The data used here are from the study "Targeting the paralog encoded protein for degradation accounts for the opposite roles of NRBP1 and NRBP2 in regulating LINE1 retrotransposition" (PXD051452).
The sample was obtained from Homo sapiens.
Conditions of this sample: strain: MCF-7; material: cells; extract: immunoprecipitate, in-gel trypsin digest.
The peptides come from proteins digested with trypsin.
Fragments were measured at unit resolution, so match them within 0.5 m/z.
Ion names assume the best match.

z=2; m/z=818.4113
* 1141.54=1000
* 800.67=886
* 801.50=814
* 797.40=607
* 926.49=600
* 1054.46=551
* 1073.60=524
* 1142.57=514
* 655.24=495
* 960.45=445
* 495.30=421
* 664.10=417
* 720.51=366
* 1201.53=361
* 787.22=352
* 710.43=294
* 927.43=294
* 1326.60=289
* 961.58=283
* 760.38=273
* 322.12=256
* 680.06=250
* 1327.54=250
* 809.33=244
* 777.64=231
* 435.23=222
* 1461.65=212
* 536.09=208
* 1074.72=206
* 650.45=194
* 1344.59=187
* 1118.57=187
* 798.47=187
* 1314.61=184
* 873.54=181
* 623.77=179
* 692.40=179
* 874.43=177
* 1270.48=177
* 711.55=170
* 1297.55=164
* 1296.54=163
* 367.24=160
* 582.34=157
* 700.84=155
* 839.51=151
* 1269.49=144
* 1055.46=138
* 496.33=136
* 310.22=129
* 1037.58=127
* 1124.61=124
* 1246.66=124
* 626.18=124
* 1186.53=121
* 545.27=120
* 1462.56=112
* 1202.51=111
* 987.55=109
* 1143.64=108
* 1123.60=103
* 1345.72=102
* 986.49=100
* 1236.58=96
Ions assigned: b3 (310.22); y2 (322.12); b4 (367.24); y3 (435.23); b5 (495.30); b5 M+1 (496.33); b6 (582.34); y5 (650.45); y11^2 (664.10); b7-H2O (692.40); b7 (710.43); b7 M+1 (711.55); y12^2 (720.51); y6 (797.40); y6 M+1 (798.47); precursor-H2O^2 (809.33); b8 (839.51); y7 (926.49); y7 M+1 (927.43); b9 (986.49); y8 (1054.46); y8 M+1 (1055.46); y9 (1141.54); y9 M+1 (1142.57); b11 (1201.53); b11 M+1 (1202.51); y10 (1269.49); b12-H2O (1296.54); b12-NH3 (1297.55); b12 (1314.61); y11 (1326.60); y11 M+1 (1327.54); b13 (1461.65); b13 M+1 (1462.56)
ID: (+26.02)-LGIGQSQEM(+15.99)NTLFR
Est. probability: 90%
Modified residues: an acetaldehyde adduct on the N-terminus and oxidation on M9
Calculated monoisotopic mass: 1634.8086 Da
Mass error: -0.4 ppm
Cleavages seen: 11 of 13